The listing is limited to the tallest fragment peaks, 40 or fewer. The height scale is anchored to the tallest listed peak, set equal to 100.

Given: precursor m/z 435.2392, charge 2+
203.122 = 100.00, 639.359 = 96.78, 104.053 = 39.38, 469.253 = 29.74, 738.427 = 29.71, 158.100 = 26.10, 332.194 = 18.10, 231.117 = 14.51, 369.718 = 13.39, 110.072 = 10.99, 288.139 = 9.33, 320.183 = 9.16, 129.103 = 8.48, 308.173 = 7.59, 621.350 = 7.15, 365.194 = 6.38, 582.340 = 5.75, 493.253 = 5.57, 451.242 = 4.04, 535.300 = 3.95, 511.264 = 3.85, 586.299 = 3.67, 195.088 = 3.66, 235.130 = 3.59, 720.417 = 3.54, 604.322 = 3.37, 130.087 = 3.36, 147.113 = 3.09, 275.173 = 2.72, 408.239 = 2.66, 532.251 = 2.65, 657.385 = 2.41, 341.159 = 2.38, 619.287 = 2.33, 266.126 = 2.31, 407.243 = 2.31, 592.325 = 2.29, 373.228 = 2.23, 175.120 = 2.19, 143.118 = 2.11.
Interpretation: MVGLHGAGK - near certain, 99%
Molecular formula: C37H64N12O10S; Error: +5.7 ppm; Matched intensity: 84%; Bonds covered: 7 of 8; Measured neutral mass: 868.464 Da
Annotated peaks: 104.05 [immonium M] | 110.07 [immonium H] | 129.10 [y1-H2O] | 130.09 [y1-NH3] | 147.11 [y1] | 195.09 [int HG] | 203.12 [a2] | 231.12 [b2] | 235.13 [y5^2+] | 266.13 [int HGA] | 275.17 [y3] | 288.14 [b3] | 308.17 [int GLH] | 320.18 [y7^2+] | 332.19 [y4] | 365.19 [int GLHG] | 369.72 [y8^2+] | 407.24 [int VGLH] | 469.25 [y5] | 582.34 [y6] | 639.36 [y7] | 738.43 [y8]

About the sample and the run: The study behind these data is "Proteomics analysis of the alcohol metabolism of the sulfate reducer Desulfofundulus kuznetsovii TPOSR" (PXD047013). The origin of the sample is Desulfofundulus sp. TPOSR. Sample conditions: strain: TPOSR (DSM 110707); genome: GCF_011393055.1; material: cells; treatment: lactate (20 mM) as electron donor; time: mid-exponential phase. The proteins had been digested by trypsin. Instrument: Orbitrap Exploris 480 (fragmentation by HCD).